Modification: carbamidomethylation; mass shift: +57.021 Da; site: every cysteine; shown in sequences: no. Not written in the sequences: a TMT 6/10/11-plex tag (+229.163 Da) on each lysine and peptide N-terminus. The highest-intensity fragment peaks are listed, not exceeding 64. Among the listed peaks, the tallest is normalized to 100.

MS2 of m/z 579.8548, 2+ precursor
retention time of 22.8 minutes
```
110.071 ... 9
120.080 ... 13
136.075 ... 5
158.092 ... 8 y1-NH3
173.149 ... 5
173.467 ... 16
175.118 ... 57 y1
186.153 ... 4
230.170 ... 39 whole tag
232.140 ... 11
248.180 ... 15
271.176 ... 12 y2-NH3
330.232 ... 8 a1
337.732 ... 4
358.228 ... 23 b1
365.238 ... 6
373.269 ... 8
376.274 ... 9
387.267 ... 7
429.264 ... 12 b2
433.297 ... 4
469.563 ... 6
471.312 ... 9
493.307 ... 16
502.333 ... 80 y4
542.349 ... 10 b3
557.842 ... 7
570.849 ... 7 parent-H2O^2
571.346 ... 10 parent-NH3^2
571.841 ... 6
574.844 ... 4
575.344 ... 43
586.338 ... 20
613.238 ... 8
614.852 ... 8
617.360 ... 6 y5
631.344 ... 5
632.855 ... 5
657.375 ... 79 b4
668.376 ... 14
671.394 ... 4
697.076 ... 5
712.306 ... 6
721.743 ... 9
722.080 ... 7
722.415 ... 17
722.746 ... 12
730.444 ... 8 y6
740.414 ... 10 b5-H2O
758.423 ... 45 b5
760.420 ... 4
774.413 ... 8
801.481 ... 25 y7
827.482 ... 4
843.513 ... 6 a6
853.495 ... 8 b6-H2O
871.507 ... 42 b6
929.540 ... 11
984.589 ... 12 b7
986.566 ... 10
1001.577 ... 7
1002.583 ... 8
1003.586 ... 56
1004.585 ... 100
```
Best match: QALDTLIR
Est. probability: 0.99
Modifications: only the fixed ones; Molecular formula: C48[13C]4H92N13[15N]O15; Calculated monoisotopic mass: 1157.6971 Da; Mass error: -1.8 ppm; Protein: Elongation factor 3 (CTHT_0030910, G0S468); Protein positions: 325-332; Taxon: Chaetomium thermophilum

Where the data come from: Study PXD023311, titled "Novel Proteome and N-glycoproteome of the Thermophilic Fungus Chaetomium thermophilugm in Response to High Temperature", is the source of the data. The origin of the sample is Thermochaetoides thermophila. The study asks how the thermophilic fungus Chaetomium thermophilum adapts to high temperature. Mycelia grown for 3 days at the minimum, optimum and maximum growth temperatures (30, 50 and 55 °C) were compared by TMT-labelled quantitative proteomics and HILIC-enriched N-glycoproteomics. Recorded for this sample: strain: CGMCC 3.17990; material: mycelium; medium: CCM medium; time: 3 days growth; temperature: 30, 50 and 55 °C mixed in one TMT set; fraction: 12. The proteins had been digested by trypsin. Peptides were fragmented with HCD and the spectra were recorded on Q Exactive Plus.